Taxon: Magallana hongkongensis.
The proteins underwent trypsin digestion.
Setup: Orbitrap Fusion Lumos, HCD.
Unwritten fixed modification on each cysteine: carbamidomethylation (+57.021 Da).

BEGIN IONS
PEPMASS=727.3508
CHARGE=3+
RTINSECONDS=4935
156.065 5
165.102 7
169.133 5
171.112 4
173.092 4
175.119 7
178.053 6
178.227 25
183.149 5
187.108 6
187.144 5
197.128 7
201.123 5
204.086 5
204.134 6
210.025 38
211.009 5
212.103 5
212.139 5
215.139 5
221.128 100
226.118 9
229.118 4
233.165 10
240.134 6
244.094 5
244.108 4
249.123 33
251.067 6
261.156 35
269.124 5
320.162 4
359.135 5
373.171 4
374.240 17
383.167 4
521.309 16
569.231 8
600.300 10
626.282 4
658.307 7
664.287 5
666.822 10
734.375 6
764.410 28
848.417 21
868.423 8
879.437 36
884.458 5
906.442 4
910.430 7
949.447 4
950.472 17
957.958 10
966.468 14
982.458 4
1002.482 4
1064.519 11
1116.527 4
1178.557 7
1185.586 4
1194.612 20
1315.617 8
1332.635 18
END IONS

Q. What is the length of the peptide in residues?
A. The peptide is 20 residues long.

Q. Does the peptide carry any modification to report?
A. None.

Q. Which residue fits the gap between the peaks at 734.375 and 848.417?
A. Delta = 114.042; match: asparagine (N) (residue mass 114.043).

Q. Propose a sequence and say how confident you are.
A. TFLDKENPGNNADGWFIGGK - almost certain

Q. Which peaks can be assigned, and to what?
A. 204.134 y2 | 261.156 y3 | 374.240 y4 | 521.309 y5 | 764.410 y7 | 879.437 y8 | 950.472 y9 | 1064.519 y10 | 1178.557 y11 | 1332.635 y13 | 666.822 y13^2+ | 966.468 y18^2+ | 249.123 b2 | 734.375 b6 | 848.417 b7 | 1002.482 b9 | 1116.527 b10 | 187.108 y2-NH3 | 1315.617 y13-NH3 | 658.307 y13-NH3^2+ | 957.958 y18-NH3^2+ | 221.128 a2 | 171.112 int(IG) | 201.123 int(LD-CO) | 212.103 int(NP) | 229.118 int(LD) | 244.094 int(EN) | 244.108 int(GW) | 269.124 int(NPG) | 359.135 int(DGW) | 373.171 int(DKE) | 383.167 int(NPGN) | 569.231 int(PGNNAD)

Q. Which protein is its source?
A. C-type lectin domain-containing protein (A0A8W8MZQ6, Magallana gigas), residues 9 to 28 (other genes whose proteins hold it: 2).

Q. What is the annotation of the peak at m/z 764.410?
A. m/z 764.410, ion y7, the last 7 residues (GWFIGGK), charge 1+.